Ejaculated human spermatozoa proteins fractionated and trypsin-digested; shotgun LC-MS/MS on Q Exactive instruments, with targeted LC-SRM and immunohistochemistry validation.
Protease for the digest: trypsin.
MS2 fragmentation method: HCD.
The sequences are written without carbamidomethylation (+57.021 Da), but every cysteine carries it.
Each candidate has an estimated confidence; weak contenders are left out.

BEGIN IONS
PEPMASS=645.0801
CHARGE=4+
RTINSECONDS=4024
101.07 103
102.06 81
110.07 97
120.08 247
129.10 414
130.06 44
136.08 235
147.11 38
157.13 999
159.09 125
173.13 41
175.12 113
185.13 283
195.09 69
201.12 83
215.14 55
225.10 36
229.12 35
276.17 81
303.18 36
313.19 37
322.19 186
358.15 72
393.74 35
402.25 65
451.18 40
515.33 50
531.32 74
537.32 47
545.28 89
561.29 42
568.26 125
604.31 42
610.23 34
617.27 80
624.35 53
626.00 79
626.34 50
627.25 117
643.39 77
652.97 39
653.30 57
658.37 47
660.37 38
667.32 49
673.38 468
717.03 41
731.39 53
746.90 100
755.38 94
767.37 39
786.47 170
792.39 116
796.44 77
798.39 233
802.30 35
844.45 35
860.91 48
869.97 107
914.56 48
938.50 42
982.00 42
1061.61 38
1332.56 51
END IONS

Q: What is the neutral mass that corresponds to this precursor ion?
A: 2576.291 Da, calculated as (m/z − 1.00728) × 4.

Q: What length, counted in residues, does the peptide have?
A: Peptide length = 22 residues.

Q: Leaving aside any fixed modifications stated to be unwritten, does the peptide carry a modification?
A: No modification to report.

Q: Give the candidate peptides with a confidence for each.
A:
#1 AIEDWSHFVSSAGEFKLPCLRK: 99%

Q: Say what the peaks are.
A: 102.06 is imm(E), 110.07 is imm(H), 120.08 is imm(F), 129.10 is y1-18, 147.11 is y1, 157.13 is a2, 159.09 is imm(W), 185.13 is b2, 225.10 is internal-SH, 276.17 is internal-FK, 393.74 is y6^2, 531.32 is y8^2, 624.35 is y10^2, 626.00 is y16^3, 673.38 is y5, 717.03 is y18^3, 746.90 is y13^2, 755.38 is y19^3, 786.47 is y6, 796.44 is y14^2, 798.39 is y20^3, 869.97 is y15^2, 914.56 is y7, 938.50 is y16^2, 982.00 is y17^2, 1061.61 is y8

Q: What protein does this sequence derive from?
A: Sperm microtubule inner protein 8 (SPMIP8, Q6URK8), residues 131 to 152.

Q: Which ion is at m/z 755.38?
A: That peak, m/z 755.38, is y19^3: the last 19 residues (DWSHFVSSAGEFKLPCLRK), charge 3+.

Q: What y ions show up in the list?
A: y1, y5, y6, y7, y8, y10, y13, y14, y15, y16, y17, y18, y19 and y20.

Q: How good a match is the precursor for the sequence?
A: Theory gives m/z 645.0784; the error is then +2.6 ppm.